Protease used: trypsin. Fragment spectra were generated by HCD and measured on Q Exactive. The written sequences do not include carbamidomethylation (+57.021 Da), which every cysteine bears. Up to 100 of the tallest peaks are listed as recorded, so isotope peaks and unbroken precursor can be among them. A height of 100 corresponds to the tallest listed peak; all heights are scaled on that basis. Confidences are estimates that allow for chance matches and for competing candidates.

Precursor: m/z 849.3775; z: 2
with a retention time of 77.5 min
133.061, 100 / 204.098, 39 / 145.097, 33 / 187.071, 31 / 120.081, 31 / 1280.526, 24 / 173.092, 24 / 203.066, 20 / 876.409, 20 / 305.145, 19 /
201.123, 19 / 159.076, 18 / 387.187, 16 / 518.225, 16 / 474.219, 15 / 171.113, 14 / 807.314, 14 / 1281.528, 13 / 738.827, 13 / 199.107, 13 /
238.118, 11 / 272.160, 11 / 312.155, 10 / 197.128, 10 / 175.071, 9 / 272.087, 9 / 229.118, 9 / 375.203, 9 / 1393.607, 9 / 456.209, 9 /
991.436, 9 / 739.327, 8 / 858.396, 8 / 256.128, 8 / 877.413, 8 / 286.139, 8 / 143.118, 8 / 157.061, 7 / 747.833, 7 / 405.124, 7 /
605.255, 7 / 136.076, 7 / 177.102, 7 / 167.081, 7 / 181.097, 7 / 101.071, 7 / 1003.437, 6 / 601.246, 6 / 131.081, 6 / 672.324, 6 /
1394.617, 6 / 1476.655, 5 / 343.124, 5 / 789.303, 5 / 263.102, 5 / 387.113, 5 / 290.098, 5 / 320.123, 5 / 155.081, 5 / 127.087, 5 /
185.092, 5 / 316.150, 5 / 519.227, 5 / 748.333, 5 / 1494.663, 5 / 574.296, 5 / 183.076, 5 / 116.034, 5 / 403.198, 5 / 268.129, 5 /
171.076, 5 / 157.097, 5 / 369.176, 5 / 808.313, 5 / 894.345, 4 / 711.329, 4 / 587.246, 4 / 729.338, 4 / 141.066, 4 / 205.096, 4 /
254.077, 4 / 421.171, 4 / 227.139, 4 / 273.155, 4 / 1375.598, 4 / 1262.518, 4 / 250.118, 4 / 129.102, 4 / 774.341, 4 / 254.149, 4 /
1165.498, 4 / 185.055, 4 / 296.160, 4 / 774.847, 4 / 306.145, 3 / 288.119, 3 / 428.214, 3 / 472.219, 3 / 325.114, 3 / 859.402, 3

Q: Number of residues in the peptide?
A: Residue count: 17.

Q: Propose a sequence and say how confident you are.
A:
1. TGLDSPTGFDSSDITAN	confident

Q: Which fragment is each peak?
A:
133.06  y(1)
204.10  y(2)
305.15  y(3)
159.08  b(2)
272.16  b(3)
387.19  b(4)
474.22  b(5)
672.32  b(7)
729.34  b(8)
876.41  b(9)
991.44  b(10)
1165.50  b(12)
1280.53  b(13)
1393.61  b(14)
1494.66  b(15)
116.03  y(1)-NH3
187.07  y(2)-NH3
288.12  y(3)-NH3
141.07  b(2)-H2O
254.15  b(3)-H2O
369.18  b(4)-H2O
456.21  b(5)-H2O
711.33  b(8)-H2O
858.40  b(9)-H2O
1262.52  b(13)-H2O
1375.60  b(14)-H2O
1476.66  b(15)-H2O
131.08  a(2)
143.12  internal-GL-CO
145.10  internal-TA-CO
155.08  internal-TA-H2O
157.06  internal-SS-H2O
157.10  internal-SP-CO
167.08  internal-SP-H2O
171.11  internal-GL
173.09  internal-TA
175.07  internal-SS
177.10  internal-GF-CO
181.10  internal-PT-H2O
185.06  internal-DS-H2O
185.09  internal-SP
199.11  internal-PT
201.12  internal-LD-CO
203.07  internal-DS
205.10  internal-GF
229.12  internal-LD
238.12  internal-PTG-H2O
256.13  internal-PTG
263.10  internal-FD
272.09  internal-DSS-H2O
286.14  internal-GLD
290.10  internal-DSS
306.15  internal-TGF
316.15  internal-LDS
320.12  internal-GFD
403.20  internal-PTGF
405.12  internal-DSSD
421.17  internal-TGFD
518.23  internal-PTGFD
605.26  internal-PTGFDS
120.08  F immonium
519.23  internal-PTGFD+i
859.40  b(9)-H2O+i
877.41  b(9)+i
1281.53  b(13)+i
1394.62  b(14)+i

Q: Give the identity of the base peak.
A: Peak at m/z 133.061, assigned y(1): the last residue (N), charge 1+.

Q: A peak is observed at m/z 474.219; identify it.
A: What appears at m/z 474.219 is b(5), namely the first 5 residues (TGLDS), charge 1+.